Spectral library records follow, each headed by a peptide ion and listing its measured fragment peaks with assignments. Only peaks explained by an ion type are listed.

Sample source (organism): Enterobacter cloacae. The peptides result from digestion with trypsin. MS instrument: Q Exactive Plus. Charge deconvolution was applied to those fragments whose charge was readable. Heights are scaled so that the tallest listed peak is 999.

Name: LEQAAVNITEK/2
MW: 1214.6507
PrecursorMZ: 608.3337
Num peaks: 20
84.045 519 immonium E-H2O
84.082 299 immonium K-NH3
86.097 999 immonium L/I
87.056 170 immonium N
101.072 870 immonium Q
102.056 168 immonium E
129.103 275 y1-H2O
130.087 98 y1-NH3
147.113 264 y1
215.140 639 a2
243.135 424 b2
371.194 99 b3
377.205 125 y3
604.336 395 y5
703.402 285 y6
774.435 526 y7
845.476 682 y8
955.523 690 y9-H2O
956.508 166 y9-NH3
973.522 174 y9
Conf.: 0.99

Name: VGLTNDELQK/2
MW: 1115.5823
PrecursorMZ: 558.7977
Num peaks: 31
84.045 34 immonium E-H2O
84.082 95 immonium K-NH3
86.097 999 immonium L/I
101.072 35 immonium Q
129.103 194 a2
130.087 60 y1-NH3
143.118 369 internal GL-CO
147.113 163 y1
157.098 176 b2
171.113 399 internal GL
187.144 62 internal LT-CO
215.139 67 internal LT
257.162 70 y2-H2O
258.145 82 y2-NH3
270.182 84 b3
272.162 34 internal GLT
275.171 124 y2
353.219 34 b4-H2O
359.122 50 internal NDE
388.257 124 y3
472.205 34 internal NDEL
517.302 111 y4
632.327 134 y5
729.343 42 b7
746.370 373 y6
829.404 53 y7-H2O
830.396 48 y7-NH3
847.420 939 y7
960.500 133 y8
999.513 122 y9-H2O
1017.523 616 y9
Conf.: 0.99

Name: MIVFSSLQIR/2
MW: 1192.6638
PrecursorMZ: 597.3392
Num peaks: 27
84.045 63 immonium Q-NH3
86.097 784 immonium L/I
101.072 40 immonium Q
104.053 177 immonium M
120.081 348 immonium F
158.093 27 y1-NH3
175.119 189 y1
183.113 28 internal SL-H2O
185.166 28 internal IV-CO
201.124 53 internal SL
213.160 27 internal IV
217.137 999 a2
219.150 87 internal VF-CO
235.110 31 internal FS
242.150 27 internal LQ
245.132 594 b2
247.146 33 internal VF
288.203 38 y2
344.202 106 b3
399.232 25 y3-NH3
416.262 29 y3
529.347 43 y4
616.379 143 y5
703.410 524 y6
850.482 849 y7
949.547 983 y8
1062.631 52 y9
Conf.: 0.99

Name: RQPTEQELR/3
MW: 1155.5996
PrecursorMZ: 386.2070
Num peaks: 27
84.045 371 immonium E-H2O
86.097 438 immonium L/I
101.072 113 immonium Q
102.056 327 immonium E
112.088 80 immonium R-NH3
157.109 64 y1-H2O
158.093 105 y1-NH3
175.119 708 y1
233.133 186 b4-H2O++
242.137 103 b4++
257.173 128 a2
268.141 98 b2-NH3
271.176 108 y2-NH3
285.168 999 b2
288.204 446 y2
399.233 73 y3-H2O
417.247 335 y3
465.258 298 b4-H2O
483.268 187 b4
527.296 85 y4-H2O
528.279 233 y4-NH3
545.306 533 y4
584.317 61 a5
594.301 172 b5-H2O
612.310 192 b5
656.336 211 y5-H2O
674.347 248 y5
Conf.: 0.99